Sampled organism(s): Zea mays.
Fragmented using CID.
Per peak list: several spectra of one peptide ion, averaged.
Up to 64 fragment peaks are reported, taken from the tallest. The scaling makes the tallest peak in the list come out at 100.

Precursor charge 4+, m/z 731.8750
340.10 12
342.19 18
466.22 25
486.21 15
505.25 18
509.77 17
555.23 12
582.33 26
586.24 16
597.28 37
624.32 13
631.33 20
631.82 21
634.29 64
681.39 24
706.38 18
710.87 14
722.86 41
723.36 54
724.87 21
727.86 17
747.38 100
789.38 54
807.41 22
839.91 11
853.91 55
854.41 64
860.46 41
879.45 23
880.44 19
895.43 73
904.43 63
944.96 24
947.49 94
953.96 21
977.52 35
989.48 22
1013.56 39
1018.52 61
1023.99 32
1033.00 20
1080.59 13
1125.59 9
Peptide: RGPTGIVATNLHC[Carbamidomethyl]AEETVASILEDDKK
Confidence: 99%
Theoretical neutral mass: 2923.4709 Da
Bond coverage: 13 of 26
Residues whose order the peaks leave open: R1-I6, A8-L11, H12-A14, D24-K27
Fragment assignments:
  505.25 y4
  634.29 y5
  747.38 y6
  860.46 y7
  947.49 y8
  1018.52 y9
  509.77 y9^2+
  582.33 b6
  681.39 b7
  1080.59 b11
  724.87 b14^2+
  789.38 b15^2+
  853.91 b16^2+
  904.43 b17^2+
  953.96 b18^2+
  989.48 b19^2+
  1033.00 b20^2+
  895.43 b17-H2O^2+
  944.96 b18-H2O^2+
  1023.99 b20-H2O^2+
  854.41 b16^2+ iso1